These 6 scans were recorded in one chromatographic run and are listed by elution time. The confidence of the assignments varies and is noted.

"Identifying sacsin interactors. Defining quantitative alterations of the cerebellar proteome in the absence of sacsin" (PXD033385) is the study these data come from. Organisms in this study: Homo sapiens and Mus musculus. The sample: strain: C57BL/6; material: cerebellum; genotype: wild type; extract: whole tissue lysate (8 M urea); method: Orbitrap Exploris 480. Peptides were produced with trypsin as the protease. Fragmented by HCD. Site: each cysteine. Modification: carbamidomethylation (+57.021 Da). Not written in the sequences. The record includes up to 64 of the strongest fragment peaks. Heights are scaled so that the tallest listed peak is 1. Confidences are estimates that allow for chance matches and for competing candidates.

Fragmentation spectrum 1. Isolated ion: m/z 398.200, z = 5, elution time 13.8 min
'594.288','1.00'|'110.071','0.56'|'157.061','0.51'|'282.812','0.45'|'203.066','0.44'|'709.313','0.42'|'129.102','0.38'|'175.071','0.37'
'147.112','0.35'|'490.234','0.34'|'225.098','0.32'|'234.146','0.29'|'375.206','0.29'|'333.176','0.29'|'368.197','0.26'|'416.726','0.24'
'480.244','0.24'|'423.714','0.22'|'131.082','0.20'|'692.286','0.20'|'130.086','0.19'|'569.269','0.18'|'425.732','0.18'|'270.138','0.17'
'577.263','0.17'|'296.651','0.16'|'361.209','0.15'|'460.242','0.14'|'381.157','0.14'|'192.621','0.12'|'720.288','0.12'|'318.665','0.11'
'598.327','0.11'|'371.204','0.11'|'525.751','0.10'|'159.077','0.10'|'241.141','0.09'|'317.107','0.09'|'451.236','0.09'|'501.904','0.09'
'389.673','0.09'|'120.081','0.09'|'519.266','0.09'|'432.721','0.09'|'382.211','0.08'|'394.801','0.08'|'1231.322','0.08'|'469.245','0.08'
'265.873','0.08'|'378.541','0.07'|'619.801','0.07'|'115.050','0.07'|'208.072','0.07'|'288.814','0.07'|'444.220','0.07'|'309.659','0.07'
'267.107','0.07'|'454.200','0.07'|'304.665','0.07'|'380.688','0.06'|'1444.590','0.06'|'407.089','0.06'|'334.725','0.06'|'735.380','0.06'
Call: SHGRTPLTSADEHNIHSK, 99%
Ion assignments:
- y1 +K, 147.11
- y2 +S, 234.15
- y3 +H, 371.20
- y5 +NI, 598.33
- y6 +H, 735.38
- y6(2+), 368.20
- y7(2+) +E, 432.72
- y7(3+), 288.81
- y8(2+) +D, 490.23
- y9(2+) +A, 525.75
- y10(2+) +S, 569.27
- y11(2+) +T, 619.80
- b2 +SH, 225.10
- b5(2+) +GRT, 270.14
- b6(2+) +P, 318.67
- b7(2+) +L, 375.21
- b8(2+) +T, 425.73
- b9(2+) +S, 469.25
- b14(3+), 501.90
- y1-H2O, 129.10
- y1-NH3, 130.09
- y7-H2O(2+), 423.71
- b6-H2O(2+), 309.66
- b8-H2O(2+), 416.73
- b9-H2O(2+), 460.24
- p-NH3(5+), 394.80
- SA-CO internal, 131.08
- SA internal, 159.08
- EH internal, 267.11
- imm(H), 110.07
Further peaks fit a co-eluting peptide: SDNFGEK [z=2] - b2 203.07, b3 317.11, y3 333.18, y4 480.24, y5 594.29, y6 709.31

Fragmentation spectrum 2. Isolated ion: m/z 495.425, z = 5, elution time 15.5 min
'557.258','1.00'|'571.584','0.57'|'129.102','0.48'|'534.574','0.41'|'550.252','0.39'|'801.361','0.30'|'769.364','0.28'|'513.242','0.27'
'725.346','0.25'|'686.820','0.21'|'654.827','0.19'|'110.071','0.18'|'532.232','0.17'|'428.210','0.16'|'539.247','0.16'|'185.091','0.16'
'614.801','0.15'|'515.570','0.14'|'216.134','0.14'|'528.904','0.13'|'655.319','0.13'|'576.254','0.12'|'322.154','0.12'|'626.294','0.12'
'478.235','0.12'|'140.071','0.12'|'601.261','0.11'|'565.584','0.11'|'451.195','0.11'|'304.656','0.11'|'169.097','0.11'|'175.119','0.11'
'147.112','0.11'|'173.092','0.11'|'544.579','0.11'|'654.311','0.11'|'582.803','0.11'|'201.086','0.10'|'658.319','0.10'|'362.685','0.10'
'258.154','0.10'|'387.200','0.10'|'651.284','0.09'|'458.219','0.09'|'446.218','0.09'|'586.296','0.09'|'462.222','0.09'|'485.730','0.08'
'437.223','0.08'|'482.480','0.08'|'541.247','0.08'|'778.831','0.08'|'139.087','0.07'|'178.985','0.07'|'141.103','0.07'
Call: ETSKEPAEGGDGSHRLGDAQEM[Oxidation]R, 90%
Ion assignments:
- y1 +R, 175.12
- y2 +M[Oxidation], 322.15
- y3 +E, 451.20
- y10(2+), 614.80
- y11(2+) +S, 658.32
- y12(2+) +G, 686.82
- y12(3+), 458.22
- y14(3+) +GD, 515.57
- y15(2+) +G, 801.36
- y15(3+), 534.57
- y17(3+) +AE, 601.26
- b4, 446.22
- y2-CH4SO, 258.15
- y3-CH4SO, 387.20
- y5-CH4SO, 586.30
- y12-CH4SO(2+), 654.83
- b4-H2O, 428.21
- b5-H2O, 557.26
- b6-H2O, 654.31
- b7-H2O, 725.35
- imm(H), 110.07

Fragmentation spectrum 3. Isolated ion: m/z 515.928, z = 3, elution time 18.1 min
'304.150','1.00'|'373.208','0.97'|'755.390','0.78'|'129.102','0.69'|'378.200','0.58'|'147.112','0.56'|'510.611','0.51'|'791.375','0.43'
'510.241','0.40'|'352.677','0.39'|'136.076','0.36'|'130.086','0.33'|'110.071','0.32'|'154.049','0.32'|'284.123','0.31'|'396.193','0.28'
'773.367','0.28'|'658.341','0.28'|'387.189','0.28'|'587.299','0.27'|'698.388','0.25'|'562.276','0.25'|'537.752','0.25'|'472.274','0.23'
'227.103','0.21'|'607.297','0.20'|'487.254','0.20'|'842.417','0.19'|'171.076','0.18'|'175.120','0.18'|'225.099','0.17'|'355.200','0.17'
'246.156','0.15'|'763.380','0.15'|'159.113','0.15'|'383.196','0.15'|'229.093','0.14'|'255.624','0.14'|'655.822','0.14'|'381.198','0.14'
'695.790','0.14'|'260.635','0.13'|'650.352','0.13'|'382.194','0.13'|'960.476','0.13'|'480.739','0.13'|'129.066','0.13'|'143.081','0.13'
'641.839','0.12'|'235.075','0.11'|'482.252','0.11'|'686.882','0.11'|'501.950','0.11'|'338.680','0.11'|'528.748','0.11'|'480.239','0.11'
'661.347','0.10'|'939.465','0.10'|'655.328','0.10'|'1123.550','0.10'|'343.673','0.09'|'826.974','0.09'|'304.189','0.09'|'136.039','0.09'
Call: SHREPPSPADVPEK, 99%
Ion assignments:
- y1 +K, 147.11
- y3 +PE, 373.21
- y4 +V, 472.27
- y5 +D, 587.30
- y6 +A, 658.34
- y7 +P, 755.39
- y7(2+), 378.20
- y8 +S, 842.42
- y9 +P, 939.47
- y12(2+) +REP, 661.35
- b2 +SH, 225.10
- b3 +R, 381.20
- b4 +E, 510.24
- b4(2+), 255.62
- b5 +P, 607.30
- b5(2+), 304.15
- b6(2+) +P, 352.68
- b7 +S, 791.38
- b7(2+), 396.19
- b9(2+) +PA, 480.24
- b10(2+) +D, 537.75
- y1-H2O, 129.10
- y1-NH3, 130.09
- y3-H2O, 355.20
- b6-H2O(2+), 343.67
- b7-H2O, 773.37
- b7-H2O(2+), 387.19
- b10-H2O(2+), 528.75
- a7, 763.38
- EP internal, 227.10
- PAD internal, 284.12
- imm(H), 110.07

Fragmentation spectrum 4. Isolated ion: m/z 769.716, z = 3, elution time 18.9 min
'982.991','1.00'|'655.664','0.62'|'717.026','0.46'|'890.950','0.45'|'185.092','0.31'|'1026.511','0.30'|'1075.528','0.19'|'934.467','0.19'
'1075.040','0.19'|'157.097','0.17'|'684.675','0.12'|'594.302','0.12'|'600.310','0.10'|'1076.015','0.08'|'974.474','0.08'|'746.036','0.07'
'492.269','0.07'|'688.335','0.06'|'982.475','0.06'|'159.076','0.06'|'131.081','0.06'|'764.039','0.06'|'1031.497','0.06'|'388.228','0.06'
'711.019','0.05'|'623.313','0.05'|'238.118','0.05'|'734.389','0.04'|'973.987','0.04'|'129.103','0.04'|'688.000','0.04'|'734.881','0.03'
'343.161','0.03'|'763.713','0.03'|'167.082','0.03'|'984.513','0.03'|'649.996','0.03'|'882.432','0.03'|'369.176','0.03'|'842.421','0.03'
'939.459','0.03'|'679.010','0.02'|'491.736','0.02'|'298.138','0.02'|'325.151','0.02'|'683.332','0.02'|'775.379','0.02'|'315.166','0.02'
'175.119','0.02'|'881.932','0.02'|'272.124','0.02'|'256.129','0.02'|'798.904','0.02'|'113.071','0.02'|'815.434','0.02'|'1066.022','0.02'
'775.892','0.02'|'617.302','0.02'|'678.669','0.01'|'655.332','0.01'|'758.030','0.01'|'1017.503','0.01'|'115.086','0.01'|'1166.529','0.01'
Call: ASPSPSPSEARQEPASKPDVNR, 99%
Ion assignments:
- y1 +R, 175.12
- y3 +VN, 388.23
- y5 +PD, 600.31
- y7 +SK, 815.43
- y9(2+) +PA, 492.27
- y13(2+), 734.39
- y14(2+) +E, 798.90
- y15(2+) +S, 842.42
- y16(2+) +P, 890.95
- y17(2+) +S, 934.47
- y18(2+) +P, 982.99
- y19(2+) +S, 1026.51
- y19(3+), 684.68
- y20(2+) +P, 1075.04
- y20(3+), 717.03
- y21(3+) +S, 746.04
- b2 +AS, 159.08
- b3 +P, 256.13
- b4 +S, 343.16
- y16-NH3(2+), 882.43
- y18-H2O(2+), 973.99
- y18-NH3(2+), 974.47
- y19-H2O(2+), 1017.50
- y20-H2O(2+), 1066.02
- b3-H2O, 238.12
- b4-H2O, 325.15
- a2, 131.08
- a4, 315.17
- p-H2O(3+), 763.71
- p-NH3(3+), 764.04
- SP-CO internal, 157.10
- SP-H2O internal, 167.08
- SP internal, 185.09
- SPS internal, 272.12
- EPA internal, 298.14
- SPSP internal, 369.18

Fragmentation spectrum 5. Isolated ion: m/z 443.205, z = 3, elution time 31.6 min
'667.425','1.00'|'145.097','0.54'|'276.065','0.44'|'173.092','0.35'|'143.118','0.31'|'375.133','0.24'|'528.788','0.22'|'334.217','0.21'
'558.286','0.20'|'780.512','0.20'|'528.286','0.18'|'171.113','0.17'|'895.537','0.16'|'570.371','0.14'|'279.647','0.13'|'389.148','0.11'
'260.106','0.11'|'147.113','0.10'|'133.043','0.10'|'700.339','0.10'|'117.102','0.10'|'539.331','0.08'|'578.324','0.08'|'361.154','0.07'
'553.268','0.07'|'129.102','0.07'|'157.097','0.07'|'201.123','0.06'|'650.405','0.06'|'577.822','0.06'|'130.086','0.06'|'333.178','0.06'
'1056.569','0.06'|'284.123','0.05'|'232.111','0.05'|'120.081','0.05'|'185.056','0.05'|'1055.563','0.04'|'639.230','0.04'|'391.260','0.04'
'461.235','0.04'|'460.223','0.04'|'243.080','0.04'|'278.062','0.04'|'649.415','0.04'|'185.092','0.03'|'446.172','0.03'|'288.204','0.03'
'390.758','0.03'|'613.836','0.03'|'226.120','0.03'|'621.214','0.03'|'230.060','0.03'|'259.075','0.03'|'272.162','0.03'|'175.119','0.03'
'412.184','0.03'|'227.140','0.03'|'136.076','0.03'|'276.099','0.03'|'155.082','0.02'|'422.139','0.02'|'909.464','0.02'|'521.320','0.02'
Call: QM[Oxidation]YMSLPQGEK, 60% or QMYM[Oxidation]SLPQGEK, 30%
The site of the modification is ambiguous.
Ion assignments (top candidate):
- y1 +K, 147.11
- y3 +GE, 333.18
- y4 +Q, 461.24
- y5 +P, 558.29
- y5(2+), 279.65
- b2 +QM[Oxidation], 276.10
- y1-H2O, 129.10
- y1-NH3, 130.09
- b2-NH3, 259.08
- b3-NH3, 422.14
- b5-H2O, 639.23
- imm(Y), 136.08
Further peaks fit a co-eluting peptide: TAVCDIPPRGLK [z=3] - b2 173.09, b3 272.16, y5 570.37, y6 667.43, y7 780.51, y8 895.54, y9 1055.56

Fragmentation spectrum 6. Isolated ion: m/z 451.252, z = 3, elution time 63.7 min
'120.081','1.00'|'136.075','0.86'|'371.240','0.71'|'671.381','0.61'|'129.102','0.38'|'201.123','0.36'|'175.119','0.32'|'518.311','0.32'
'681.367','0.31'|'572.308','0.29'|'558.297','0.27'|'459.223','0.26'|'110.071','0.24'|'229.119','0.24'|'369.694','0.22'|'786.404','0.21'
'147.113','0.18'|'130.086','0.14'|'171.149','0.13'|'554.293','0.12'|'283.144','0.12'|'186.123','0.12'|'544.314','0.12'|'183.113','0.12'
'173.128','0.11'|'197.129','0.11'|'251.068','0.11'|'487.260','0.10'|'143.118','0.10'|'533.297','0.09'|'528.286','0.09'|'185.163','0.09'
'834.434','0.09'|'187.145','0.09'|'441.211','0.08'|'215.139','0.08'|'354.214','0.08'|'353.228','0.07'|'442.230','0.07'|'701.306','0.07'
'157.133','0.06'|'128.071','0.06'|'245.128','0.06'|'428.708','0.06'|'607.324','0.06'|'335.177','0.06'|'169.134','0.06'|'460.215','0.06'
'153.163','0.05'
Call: PPYTIVYFPVR, 99%
Ion assignments:
- y1 +R, 175.12
- y3 +PV, 371.24
- y3(2+), 186.12
- y4 +F, 518.31
- y5 +Y, 681.37
- b4, 459.22
- b5 +I, 572.31
- b6 +V, 671.38
- b7 +Y, 834.43
- y3-H2O, 353.23
- y3-NH3, 354.21
- b4-H2O, 441.21
- b5-H2O, 554.29
- a5, 544.31
- PV-CO internal, 169.13
- TI-CO internal, 187.15
- PV internal, 197.13
- TI internal, 215.14
- FP internal, 245.13
- imm(F), 120.08
- imm(Y), 136.08